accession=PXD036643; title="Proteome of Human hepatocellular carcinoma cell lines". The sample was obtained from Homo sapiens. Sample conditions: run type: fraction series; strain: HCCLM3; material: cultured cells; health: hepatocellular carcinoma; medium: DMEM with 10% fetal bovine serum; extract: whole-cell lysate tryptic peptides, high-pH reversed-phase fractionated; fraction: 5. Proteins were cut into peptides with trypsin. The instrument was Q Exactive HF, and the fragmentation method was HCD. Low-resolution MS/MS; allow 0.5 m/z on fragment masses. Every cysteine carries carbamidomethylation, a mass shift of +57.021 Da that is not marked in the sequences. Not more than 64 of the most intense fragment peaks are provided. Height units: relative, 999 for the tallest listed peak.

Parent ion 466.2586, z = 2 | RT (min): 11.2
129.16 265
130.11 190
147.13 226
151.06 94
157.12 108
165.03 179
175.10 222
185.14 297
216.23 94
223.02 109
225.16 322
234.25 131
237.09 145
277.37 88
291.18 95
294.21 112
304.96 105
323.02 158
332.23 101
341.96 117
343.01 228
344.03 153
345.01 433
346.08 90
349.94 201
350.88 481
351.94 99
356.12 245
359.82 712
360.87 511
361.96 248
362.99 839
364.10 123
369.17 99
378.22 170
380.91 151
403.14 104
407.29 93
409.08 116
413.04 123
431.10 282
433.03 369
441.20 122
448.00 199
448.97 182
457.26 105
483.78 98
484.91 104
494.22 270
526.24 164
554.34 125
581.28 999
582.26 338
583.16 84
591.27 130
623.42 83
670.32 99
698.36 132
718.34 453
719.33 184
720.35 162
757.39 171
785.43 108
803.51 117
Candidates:
- RHFLSGSK - secure, 99%
PTMs: none | Calculated mass: 930.5035 Da | Error: -1.0 ppm | Bonds covered: 6 of 7 | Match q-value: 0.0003 | Source protein: DNA polymerase subunit gamma-2 (POLG2, Q9UHN1) | Position in protein: 76-83 | Protein's organism: Homo sapiens | Order not fixed by the main ion series: R1-H2
Peak identities:
129.16 → a1 or y1-H2O
147.13 → y1
378.22 → y4
698.36 → b6
234.25 → y2
554.34 → b4
441.20 → b3
294.21 → b2
785.43 → b7
457.26 → p-H2O++
291.18 → y3
623.42 → b5-H2O